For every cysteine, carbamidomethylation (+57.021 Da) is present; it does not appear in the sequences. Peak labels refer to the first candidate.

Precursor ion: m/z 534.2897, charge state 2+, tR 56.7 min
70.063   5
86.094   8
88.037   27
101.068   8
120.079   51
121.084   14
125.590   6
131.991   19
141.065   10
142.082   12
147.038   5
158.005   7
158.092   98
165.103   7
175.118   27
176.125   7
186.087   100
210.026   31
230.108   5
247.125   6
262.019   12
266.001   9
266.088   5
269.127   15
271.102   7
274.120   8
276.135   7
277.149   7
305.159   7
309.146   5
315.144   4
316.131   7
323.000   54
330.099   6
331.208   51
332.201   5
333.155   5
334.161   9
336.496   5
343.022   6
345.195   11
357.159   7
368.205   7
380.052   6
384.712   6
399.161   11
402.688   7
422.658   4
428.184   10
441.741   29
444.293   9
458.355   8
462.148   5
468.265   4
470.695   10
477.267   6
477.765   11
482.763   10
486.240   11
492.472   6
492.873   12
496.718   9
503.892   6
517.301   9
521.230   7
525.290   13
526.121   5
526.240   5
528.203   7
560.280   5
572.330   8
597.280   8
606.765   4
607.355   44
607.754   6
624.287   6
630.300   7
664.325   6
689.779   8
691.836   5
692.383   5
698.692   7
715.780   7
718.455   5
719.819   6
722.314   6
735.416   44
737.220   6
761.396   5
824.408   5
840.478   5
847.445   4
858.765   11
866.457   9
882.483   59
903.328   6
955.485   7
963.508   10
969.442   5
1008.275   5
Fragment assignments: 175.118 [y1]; 331.208 [y3]; 444.293 [y4]; 607.355 [y5]; 735.416 [y6]; 368.205 [y6++]; 882.483 [y7]; 441.741 [y7++]; 477.267 [y8++]; 186.087 [b2]; 333.155 [b3]; 624.287 [b5]; 315.144 [b3-H2O]; 316.131 [b3-NH3]; 158.092 [a2]; 305.159 [a3]; 276.135 [int. FQ]; 86.094 [imm. L/I]; 120.079 [imm. F]; 121.084 [imm. F isotope]
Top candidate: NAFQYIGVR
P(correct): 0.99
PTMs: none
Calculated mass: 1066.5560 Da
Protein match: Adhesin (znuA, I3R775)
Species: Haloferax mediterranei
Peptide ends: one end was not made by the enzyme
Order taken from the database: G7-V8

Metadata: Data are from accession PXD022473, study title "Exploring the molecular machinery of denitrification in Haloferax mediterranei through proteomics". Organism: Haloferax mediterranei ATCC 33500. Sample conditions: strain: R-4 (ATCC 33500); material: membrane fraction (detergent micelles); genotype: wild type; treatment: anaerobic with 50 mM nitrate (denitrifying); time: 6 days anaerobic incubation; medium: 20% salt water with 0.5% yeast extract; extract: Triton X-100 solubilised membrane proteins; method: reversed-phase peptide LC, positive ESI QTOF, Auto MS/MS. Proteins were digested with trypsin. Peptide fragmentation: CID.